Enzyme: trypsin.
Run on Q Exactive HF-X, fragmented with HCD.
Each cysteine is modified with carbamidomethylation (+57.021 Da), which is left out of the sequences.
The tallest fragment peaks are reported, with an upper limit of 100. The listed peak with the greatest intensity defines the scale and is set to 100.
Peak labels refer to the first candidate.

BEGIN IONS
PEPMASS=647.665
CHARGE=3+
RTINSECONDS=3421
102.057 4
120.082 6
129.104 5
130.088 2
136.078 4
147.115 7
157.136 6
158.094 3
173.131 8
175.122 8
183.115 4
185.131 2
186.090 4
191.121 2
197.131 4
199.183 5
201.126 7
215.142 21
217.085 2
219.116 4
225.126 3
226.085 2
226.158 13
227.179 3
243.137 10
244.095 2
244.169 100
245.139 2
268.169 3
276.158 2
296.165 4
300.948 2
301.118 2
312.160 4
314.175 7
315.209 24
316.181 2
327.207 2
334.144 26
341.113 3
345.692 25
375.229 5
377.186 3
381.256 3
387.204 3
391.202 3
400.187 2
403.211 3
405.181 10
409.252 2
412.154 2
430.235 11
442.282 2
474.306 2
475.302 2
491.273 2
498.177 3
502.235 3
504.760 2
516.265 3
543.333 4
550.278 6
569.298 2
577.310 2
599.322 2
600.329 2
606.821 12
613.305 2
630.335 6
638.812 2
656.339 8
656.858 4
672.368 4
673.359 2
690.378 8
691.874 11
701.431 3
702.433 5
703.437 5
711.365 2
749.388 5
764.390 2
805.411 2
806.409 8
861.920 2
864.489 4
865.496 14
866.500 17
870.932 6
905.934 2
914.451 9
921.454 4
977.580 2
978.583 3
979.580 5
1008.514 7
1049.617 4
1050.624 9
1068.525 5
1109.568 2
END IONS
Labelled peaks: 175.122 = y1 +R, 387.204 = y3 +PD, 690.378 = y5 +FR, 345.692 = y5++, 805.411 = y6 +N[+0.9840], 403.211 = y6++, 550.278 = y8++ +FF, 606.821 = y9++ +I, 691.874 = y11++ +AV, 749.388 = y12++ +D, 806.409 = y13++ +N, 870.932 = y14++ +E, 914.451 = y15++ +S, 201.126 = b2 +LS, 158.094 = y1-NH3, 672.368 = y5-H2O, 861.920 = y14-H2O++, 905.934 = y15-NH3++, 183.115 = b2-H2O, 312.160 = b3-H2O, 173.131 = a2, 301.118 = int NDA, 400.187 = int NDAV, 516.265 = int N[+0.9840]FRP, 102.057 = Imm-E, 120.082 = Imm-F
Proposed peptides: {"LSENDAVIFFN[+0.9840]FRPDR": 0.99}
Modifications: deamidation on N11 | Formula: C88H129N23O27 | Observed mass: 1939.973 Da